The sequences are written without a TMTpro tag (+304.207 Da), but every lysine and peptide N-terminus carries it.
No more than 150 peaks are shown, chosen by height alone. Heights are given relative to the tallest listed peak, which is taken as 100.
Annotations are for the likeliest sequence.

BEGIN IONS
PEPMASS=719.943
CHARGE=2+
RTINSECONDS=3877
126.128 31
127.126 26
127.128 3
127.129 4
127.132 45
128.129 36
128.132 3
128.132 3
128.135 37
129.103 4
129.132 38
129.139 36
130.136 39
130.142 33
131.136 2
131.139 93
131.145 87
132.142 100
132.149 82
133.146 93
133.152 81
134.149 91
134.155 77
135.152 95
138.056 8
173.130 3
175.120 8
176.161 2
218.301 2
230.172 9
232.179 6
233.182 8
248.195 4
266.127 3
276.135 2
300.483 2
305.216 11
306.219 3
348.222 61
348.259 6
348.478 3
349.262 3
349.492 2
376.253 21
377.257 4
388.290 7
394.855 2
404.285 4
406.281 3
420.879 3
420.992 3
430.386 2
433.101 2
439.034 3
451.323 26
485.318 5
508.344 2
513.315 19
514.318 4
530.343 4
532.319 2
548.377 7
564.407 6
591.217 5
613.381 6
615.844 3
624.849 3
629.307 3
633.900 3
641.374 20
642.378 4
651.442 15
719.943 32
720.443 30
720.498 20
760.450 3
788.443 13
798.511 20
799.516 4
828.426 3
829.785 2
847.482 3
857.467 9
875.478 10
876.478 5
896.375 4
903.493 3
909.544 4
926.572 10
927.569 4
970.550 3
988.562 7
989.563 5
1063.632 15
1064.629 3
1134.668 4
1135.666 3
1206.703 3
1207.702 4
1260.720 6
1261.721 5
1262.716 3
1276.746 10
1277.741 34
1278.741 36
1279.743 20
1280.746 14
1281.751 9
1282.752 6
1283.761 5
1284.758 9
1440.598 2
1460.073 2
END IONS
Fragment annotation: y1 +K (451.32), y2 +I (564.41), y3 +S (651.44), y4 +F (798.51), y5 +Q (926.57), y6 +H (1063.63), y6^2 (532.32), b1 +A (376.25), b2 +H (513.32), b3 +Q (641.37), b4 +F (788.44), b5 +S (875.48), b6 +I (988.56), y5-NH3 (909.54), b5-H2O (857.47), b6-H2O (970.55), a1 (348.26), a2 (485.32), a3 (613.38), a4 (760.45), a5 (847.48), prec^2 (719.94), int. HQ (266.13), int. QF (276.14), cleaved tag (305.22), reporter (126.13), reporter (127.13), reporter (127.13), reporter (127.13), reporter (127.13), reporter (128.13), reporter (128.13), reporter (128.13), reporter (128.14), reporter (129.13), reporter (129.14), reporter (130.14), reporter (130.14), reporter (131.14), reporter (131.14), reporter (131.15), reporter (132.14), reporter (132.15), reporter (133.15), reporter (133.15), reporter (134.15), reporter (134.16), reporter (135.15), cleaved tag isotope (306.22), a1 isotope (349.26), b1 isotope (377.26), b2 isotope (514.32), b3 isotope (642.38), prec^2 isotope (720.44), y4 isotope (799.52), b5 isotope (876.48), y5 isotope (927.57), b6 isotope (989.56), y6 isotope (1064.63)
Match: AHQFSIK
Confidence: 99%
Bonds covered: 6 of 6 | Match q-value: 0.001 | Source protein: Serine/threonine-protein kinase MRCK beta (Cdc42bpb, Q7TT50) | Taxon: Mus musculus

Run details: Taxonomy: Mus musculus. Recorded for this sample: run type: fraction series; material: hippocampus; fraction: 12. Proteolysis: trypsin. These are HCD spectra acquired on Orbitrap Exploris 480.